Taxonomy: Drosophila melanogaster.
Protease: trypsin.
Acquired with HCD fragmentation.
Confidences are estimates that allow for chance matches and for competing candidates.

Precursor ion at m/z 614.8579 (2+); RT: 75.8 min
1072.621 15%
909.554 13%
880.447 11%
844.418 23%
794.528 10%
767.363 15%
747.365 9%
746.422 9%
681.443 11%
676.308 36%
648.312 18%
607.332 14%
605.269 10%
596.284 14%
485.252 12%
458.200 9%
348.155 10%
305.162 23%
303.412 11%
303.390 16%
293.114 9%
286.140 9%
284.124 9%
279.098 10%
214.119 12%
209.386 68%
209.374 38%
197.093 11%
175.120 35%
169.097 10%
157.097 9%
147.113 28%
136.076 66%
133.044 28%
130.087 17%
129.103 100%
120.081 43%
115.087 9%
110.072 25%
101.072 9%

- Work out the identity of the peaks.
  - y1 +K, 147.113
- y6, 681.443
- y7 +L, 794.528
- y8 +D, 909.554
- y9 +Y, 1072.621
- b2 +GV, 157.097
- y1-NH3, 130.087
- a2, 129.103
- imm(H), 110.072
- imm(Y), 136.076

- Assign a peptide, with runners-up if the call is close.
  GVYDLAHVVKK (confident, 99%)

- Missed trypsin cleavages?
  Count: 1. Location: after K10.